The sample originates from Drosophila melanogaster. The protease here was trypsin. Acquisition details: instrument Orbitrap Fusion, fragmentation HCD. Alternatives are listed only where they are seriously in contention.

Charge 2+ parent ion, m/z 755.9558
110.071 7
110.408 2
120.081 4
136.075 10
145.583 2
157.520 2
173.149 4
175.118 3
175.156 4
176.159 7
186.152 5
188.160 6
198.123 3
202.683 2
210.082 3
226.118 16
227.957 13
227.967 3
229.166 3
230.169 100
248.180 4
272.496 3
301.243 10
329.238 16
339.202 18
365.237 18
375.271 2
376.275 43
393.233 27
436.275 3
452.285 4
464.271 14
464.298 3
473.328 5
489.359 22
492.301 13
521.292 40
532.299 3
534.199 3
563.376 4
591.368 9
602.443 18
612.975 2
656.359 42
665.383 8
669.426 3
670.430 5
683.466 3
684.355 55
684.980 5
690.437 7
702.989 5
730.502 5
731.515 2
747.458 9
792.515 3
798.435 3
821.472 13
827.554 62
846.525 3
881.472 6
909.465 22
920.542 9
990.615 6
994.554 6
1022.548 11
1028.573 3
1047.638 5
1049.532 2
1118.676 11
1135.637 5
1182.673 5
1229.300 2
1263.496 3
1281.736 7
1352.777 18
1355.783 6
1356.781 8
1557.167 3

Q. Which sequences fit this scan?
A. (+229.16)-YAGYPQLIK(+229.16) (confidence 0.99)

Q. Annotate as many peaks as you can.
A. 136.075 is imm(Y), 198.123 is int. PQ-CO, 226.118 is int. PQ, 230.169 is whole tag, 339.202 is int. PQL, 365.237 is a1, 376.275 is y1, 393.233 is b1, 436.275 is a2, 452.285 is int. PQLI, 464.271 is b2, 489.359 is y2, 521.292 is b3, 602.443 is y3, 656.359 is a4, 684.355 is b4, 730.502 is y4, 827.554 is y5, 881.472 is a6, 909.465 is b6, 990.615 is y6, 994.554 is a7, 1022.548 is b7, 1047.638 is y7, 1118.676 is y8, 1135.637 is b8

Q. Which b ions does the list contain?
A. b1, b2, b3, b4, b6, b7 and b8.

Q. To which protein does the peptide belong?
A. Receptor mediated endocytosis 8, isoform A (Rme-8, A1Z7S0), residues 1394 to 1402 (other genes whose proteins hold it: 2).

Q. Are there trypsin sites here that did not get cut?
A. No, none.